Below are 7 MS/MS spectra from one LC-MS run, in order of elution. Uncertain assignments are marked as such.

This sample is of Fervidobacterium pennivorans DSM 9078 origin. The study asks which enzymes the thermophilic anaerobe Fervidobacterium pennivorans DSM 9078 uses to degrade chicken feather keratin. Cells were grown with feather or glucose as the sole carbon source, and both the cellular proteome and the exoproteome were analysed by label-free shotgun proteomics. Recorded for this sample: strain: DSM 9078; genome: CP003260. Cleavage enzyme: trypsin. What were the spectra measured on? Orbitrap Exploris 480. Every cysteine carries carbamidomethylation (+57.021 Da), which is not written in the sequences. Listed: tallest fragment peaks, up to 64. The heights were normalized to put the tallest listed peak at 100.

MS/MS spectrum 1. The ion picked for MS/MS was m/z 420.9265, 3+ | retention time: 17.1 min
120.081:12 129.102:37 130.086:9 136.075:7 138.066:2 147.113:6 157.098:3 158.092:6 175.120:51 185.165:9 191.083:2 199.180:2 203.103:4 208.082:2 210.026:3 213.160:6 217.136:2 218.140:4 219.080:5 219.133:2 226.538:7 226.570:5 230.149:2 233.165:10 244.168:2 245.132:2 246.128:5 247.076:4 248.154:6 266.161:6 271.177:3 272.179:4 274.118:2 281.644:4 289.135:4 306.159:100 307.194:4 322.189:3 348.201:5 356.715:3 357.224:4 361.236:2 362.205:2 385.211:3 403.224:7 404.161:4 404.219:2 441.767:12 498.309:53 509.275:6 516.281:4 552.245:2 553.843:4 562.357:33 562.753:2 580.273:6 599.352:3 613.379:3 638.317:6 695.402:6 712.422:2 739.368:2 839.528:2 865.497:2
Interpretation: HKLGLPVRGQR
ID confidence: 99%
Peak identities: y1-NH3 = 158.09, y1 = 175.12, b2 = 266.16, y6-NH3^2 = 348.20, y6^2 = 356.72, b3-H2O = 361.24, y8^2 = 441.77, y9^2 = 498.31, y10-NH3^2 = 553.84, y10^2 = 562.36, y6-NH3 = 695.40, y6 = 712.42, y8-NH3 = 865.50

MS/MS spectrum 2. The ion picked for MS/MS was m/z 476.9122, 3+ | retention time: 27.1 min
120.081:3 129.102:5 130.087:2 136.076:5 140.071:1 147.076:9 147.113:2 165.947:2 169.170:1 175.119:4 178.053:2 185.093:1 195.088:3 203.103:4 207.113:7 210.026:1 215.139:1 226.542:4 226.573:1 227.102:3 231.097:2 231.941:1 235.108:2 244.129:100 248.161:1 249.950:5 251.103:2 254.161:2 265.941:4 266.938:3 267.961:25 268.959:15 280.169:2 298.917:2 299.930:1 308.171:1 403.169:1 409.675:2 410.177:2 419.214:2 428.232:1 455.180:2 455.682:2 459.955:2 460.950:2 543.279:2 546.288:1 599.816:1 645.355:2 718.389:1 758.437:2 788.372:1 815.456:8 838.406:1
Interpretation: TEITEHEEVITK
ID confidence: 90%
Peak identities: y1-H2O = 129.10, y1-NH3 = 130.09, y1 = 147.11, a2 = 203.10, b2 = 231.10, y2 = 248.16, y7^2 = 428.23, y9^2 = 543.28, y10^2 = 599.82, y6 = 718.39
Likely co-fragmented peptide: HGIVELER/2 at m/z 476.76, with y1 = 175.12, b2 = 195.09, b3 = 308.17, y4 = 546.29, y5 = 645.36, y6 = 758.44, y7 = 815.46

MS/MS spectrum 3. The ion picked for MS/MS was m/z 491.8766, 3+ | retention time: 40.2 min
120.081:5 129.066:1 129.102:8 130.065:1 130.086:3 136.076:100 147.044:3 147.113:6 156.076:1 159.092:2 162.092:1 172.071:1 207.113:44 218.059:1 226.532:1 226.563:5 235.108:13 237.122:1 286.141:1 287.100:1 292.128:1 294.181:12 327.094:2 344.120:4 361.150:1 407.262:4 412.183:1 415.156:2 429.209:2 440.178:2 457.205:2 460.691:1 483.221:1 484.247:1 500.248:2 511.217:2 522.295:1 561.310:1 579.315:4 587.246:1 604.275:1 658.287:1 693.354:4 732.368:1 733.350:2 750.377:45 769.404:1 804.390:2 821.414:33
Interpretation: GCM(+15.99)GWEEFDKAK
ID confidence: 60%
Not ruled out: another sequence or form (40%)
Peak identities: imm. F = 120.08, y1-H2O = 129.10, y1-NH3 = 130.09, y1 = 147.11, imm. W = 159.09, b2 = 218.06
Likely co-fragmented peptide: YAGNGDIFK/2 at m/z 492.74, with b2 = 235.11, b3 = 292.13, y2 = 294.18, y3 = 407.26, y4 = 522.30, y5 = 579.32, y6 = 693.35, y7 = 750.38, y8 = 821.41

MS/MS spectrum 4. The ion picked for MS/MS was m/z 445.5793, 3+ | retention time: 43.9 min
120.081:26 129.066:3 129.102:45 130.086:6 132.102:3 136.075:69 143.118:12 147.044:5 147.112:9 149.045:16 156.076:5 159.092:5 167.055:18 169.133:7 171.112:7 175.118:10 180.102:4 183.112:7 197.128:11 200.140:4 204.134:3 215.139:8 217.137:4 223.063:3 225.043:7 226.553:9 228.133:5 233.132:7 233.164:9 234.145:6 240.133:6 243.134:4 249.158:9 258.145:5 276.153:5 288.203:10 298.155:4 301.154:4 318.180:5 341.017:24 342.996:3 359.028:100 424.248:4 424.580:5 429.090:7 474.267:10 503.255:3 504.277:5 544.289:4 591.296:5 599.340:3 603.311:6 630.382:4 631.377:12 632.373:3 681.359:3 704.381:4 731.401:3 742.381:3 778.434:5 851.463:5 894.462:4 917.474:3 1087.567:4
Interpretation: M(+15.99)LIEKIEEVSK
ID confidence: 90%
Peak identities: y1-H2O = 129.10, y1-NH3 = 130.09, y1 = 147.11, b2-CH4SO = 197.13, a2 = 233.13, y2 = 234.15, parent-CH4SO^3 = 424.25, parent-CH4SO^3 isotope = 424.58, b4 = 503.26, y5 = 591.30, y6 = 704.38

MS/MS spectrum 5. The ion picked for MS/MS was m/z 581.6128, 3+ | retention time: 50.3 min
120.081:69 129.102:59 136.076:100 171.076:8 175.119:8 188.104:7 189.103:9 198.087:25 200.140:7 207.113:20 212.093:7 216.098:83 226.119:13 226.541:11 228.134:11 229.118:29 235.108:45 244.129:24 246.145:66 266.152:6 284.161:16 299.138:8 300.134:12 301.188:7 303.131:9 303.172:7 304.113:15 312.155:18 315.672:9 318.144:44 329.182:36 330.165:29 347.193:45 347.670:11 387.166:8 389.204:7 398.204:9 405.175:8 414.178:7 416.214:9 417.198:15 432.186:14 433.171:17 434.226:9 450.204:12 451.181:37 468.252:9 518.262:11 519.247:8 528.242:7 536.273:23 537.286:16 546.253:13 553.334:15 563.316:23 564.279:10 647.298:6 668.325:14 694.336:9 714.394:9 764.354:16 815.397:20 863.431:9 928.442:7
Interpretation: M(+15.99)PVHVNYAFMTSTTK
ID confidence: 90%
Peak identities: imm. F = 120.08, y1-H2O = 129.10, imm. Y = 136.08, b6^2 = 347.67, y5 = 537.29, y6 = 668.33, b6 = 694.34, y7 = 815.40, b8 = 928.44

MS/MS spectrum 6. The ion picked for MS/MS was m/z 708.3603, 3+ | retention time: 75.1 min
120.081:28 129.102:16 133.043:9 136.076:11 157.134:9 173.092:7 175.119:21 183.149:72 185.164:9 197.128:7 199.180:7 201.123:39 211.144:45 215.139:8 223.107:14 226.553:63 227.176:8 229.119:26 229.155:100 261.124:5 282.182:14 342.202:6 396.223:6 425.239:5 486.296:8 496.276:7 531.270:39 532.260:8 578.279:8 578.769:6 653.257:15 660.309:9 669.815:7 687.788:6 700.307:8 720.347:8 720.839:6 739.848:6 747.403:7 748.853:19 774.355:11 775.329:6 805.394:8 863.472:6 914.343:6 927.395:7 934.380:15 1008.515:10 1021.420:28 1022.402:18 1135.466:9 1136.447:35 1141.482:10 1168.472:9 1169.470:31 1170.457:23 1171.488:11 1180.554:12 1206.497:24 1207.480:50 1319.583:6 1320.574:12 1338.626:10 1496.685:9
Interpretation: DIITAIGTGTGDNFDESKLR
ID confidence: 99%
Peak identities: imm. F = 120.08, y1 = 175.12, a2 = 201.12, b2 = 229.12, b3 = 342.20, b4-H2O = 425.24, y4-NH3 = 486.30, b5-H2O = 496.28, y12^2 = 669.82, y13^2 = 720.35, y14-H2O^2 = 739.85, y6 = 747.40, y14^2 = 748.85, y15^2 = 805.39, y8 = 1008.52, y10 = 1180.55, y12 = 1338.63, y14 = 1496.69

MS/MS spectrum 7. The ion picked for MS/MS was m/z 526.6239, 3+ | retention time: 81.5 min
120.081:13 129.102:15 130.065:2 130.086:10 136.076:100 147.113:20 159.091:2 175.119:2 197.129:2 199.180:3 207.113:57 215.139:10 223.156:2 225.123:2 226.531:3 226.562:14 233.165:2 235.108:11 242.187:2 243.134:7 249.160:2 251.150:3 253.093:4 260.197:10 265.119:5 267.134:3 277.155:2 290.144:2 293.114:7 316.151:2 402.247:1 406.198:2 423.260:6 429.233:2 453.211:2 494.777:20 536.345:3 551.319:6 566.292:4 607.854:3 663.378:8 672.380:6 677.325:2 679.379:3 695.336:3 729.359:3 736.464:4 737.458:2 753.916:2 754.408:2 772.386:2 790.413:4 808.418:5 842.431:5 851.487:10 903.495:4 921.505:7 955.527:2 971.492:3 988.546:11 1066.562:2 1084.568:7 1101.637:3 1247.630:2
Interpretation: AYELLHDSLLYLK
ID confidence: 50%
Not ruled out: AYEILHDSLLYLK (50%)
Leucine and isoleucine cannot be told apart here.
Peak identities (top candidate): y1-H2O = 129.10, y1-NH3 = 130.09, imm. Y = 136.08, y1 = 147.11, a2 = 207.11, internal-EL-CO = 215.14, internal-LH-CO = 223.16, internal-EL-H2O = 225.12, b2 = 235.11, y2-H2O = 242.19, internal-EL = 243.13, internal-LY-CO = 249.16, internal-LH = 251.15, internal-HD = 253.09, y2 = 260.20, internal-YE-CO = 265.12, internal-LY = 277.16, internal-YE = 293.11, internal-DSL = 316.15, internal-YEL = 406.20, y3 = 423.26, internal-DSLL = 429.23, internal-LHDS = 453.21, y8^2 = 494.78, y4 = 536.35, y9^2 = 551.32, y10^2 = 607.85, y11-H2O^2 = 663.38, y11^2 = 672.38, y6 = 736.46, y12^2 = 753.92, y7 = 851.49, y8 = 988.55, y9 = 1101.64